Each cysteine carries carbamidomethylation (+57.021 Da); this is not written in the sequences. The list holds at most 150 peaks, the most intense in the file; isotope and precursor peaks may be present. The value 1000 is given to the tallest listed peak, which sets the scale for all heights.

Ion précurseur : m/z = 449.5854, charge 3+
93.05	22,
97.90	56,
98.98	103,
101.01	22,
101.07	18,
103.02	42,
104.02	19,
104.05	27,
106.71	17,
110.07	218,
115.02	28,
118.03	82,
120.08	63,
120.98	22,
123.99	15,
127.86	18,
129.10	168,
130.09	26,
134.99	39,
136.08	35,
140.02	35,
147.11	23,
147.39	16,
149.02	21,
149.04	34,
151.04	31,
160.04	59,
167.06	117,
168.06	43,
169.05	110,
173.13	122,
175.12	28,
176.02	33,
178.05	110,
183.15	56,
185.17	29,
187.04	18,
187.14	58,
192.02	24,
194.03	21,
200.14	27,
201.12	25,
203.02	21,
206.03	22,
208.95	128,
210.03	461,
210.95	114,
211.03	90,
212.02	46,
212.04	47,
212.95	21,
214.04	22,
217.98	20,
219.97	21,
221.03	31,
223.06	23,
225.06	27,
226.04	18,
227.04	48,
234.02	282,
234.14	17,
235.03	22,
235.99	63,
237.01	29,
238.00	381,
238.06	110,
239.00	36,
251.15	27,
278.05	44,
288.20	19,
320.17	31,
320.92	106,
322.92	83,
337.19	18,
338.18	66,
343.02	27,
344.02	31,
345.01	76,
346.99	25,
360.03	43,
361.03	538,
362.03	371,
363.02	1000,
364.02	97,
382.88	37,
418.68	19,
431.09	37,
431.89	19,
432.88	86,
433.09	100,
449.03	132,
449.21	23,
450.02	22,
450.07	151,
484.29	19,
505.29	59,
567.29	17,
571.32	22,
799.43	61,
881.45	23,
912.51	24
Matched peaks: Imm-H at 110.07, y1-18 at 129.10, a2 at 173.13, b3 at 338.18, y7 at 799.43, y9^2 at 505.29, y10^3 at 382.88, b3-18 at 320.17, y1-17 at 130.09, b2 at 201.12, y8 at 912.51, y1 at 147.11, y5 at 571.32, y9^3 at 337.19, y2 at 234.14
Match: SIHPLDLSHLSK
Est. probability: 0.90
Could also be: none
Modifications: none | Chemical formula: C60H99N17O18 | Theoretical neutral mass: 1345.7354 Da | Precursor mass error: -0.8 ppm | Matched intensity: 12% | Bonds covered: 7 of 11 | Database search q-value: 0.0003

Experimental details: This sample is of Arabidopsis thaliana origin. The digesting enzyme was trypsin. Tandem mass spectra were obtained on Q Exactive.